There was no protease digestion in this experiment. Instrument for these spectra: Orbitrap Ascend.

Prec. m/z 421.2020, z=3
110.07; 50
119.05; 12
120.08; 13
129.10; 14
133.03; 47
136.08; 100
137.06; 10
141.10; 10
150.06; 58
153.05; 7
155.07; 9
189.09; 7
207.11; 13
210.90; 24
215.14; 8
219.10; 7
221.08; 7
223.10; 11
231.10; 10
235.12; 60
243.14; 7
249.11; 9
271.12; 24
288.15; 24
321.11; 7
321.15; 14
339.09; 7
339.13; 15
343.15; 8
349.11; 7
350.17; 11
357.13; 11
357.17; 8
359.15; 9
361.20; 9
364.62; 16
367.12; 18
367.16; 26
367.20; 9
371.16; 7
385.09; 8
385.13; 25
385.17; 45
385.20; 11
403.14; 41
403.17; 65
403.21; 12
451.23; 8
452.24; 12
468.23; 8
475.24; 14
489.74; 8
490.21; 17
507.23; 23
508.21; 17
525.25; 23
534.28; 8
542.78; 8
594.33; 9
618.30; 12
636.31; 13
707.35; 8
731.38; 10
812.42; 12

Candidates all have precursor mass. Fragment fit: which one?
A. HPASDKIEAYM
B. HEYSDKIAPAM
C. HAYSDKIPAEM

Option A. Totals of matched b and y ions: 5 for A, 1 for B and 1 for C.

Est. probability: 99%
Peak annotations:
136.08  imm(Y)
235.12  b2
150.06  y1
110.07  imm(H)
288.15  b3-H2O
490.21  b5-H2O
508.21  b5
475.24  b9 2+
636.31  b6
618.30  b6-H2O
731.38  b7-H2O
371.16  PASD internal